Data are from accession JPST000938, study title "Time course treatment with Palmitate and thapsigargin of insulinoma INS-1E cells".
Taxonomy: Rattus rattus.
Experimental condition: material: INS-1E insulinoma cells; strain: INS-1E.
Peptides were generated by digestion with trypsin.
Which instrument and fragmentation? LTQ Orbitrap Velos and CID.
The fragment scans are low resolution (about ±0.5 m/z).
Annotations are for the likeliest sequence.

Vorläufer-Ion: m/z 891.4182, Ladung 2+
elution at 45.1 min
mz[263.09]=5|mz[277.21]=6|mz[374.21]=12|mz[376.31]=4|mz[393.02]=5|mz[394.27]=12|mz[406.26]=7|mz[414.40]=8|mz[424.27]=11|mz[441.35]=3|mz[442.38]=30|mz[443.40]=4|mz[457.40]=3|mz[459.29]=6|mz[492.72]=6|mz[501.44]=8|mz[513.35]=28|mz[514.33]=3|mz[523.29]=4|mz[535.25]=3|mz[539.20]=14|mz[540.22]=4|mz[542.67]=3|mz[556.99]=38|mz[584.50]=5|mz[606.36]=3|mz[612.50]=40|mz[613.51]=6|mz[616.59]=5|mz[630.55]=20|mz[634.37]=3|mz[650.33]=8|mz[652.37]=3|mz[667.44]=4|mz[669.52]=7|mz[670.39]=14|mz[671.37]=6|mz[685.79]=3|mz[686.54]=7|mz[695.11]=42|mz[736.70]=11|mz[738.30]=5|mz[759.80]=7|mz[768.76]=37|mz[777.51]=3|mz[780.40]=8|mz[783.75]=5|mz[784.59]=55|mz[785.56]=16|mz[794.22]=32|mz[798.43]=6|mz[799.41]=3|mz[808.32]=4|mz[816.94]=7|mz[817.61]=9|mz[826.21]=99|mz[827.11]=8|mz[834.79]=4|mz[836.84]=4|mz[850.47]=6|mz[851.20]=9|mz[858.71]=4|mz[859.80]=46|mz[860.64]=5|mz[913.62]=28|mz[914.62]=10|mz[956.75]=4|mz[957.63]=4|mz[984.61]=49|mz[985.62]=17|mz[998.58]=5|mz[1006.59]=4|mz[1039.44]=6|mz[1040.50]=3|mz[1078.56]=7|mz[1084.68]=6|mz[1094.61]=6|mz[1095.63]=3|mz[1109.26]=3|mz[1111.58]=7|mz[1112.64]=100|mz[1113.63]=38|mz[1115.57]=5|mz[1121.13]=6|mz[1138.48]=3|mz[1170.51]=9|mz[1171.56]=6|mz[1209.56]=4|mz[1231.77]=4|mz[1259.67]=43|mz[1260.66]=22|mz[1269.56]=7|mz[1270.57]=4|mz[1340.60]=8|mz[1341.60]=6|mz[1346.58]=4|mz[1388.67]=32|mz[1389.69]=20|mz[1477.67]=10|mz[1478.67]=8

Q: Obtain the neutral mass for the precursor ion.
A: 1780.822 Da. Working: subtract the proton mass 1.00728 from the m/z, then multiply by 2.

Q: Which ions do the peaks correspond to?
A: y3 +M(+15.99)DI at 394.27, y4 +E at 523.29, y5 +F at 670.39, y6 +Q at 798.43, y8 +EA at 998.58, y10 +GD at 1170.51, y11 +V at 1269.56, y12 +A at 1340.60, b1 +(+304.21)-H at 442.38, b2 +A at 513.35, b3 +V at 612.50, b4 +G at 669.52, b5 +D at 784.59, b6 +E at 913.62, b7 +A at 984.61, b8 +Q at 1112.64, b8++ at 556.99, b9 +F at 1259.67, b9++ at 630.55, b10 +E at 1388.67, b10++ at 695.11, b11++ +M(+15.99) at 768.76, b12++ +D at 826.21, y3-H2O at 376.31, y5-H2O at 652.37, y6-H2O at 780.40, b8-H2O at 1094.61, a1 at 414.40, a3 at 584.50, a8 at 1084.68, a9 at 1231.77, b1 isotope at 443.40, b2 isotope at 514.33, b3 isotope at 613.51, y5 isotope at 671.37, b5 isotope at 785.56, y6 isotope at 799.41, b6 isotope at 914.62, b7 isotope at 985.62, y10 isotope at 1171.56, b9 isotope at 1260.66, y11 isotope at 1270.57, y12 isotope at 1341.60, b10 isotope at 1389.69

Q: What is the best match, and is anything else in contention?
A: (+304.21)-HAVGDEAQFEM(+15.99)DI, 99%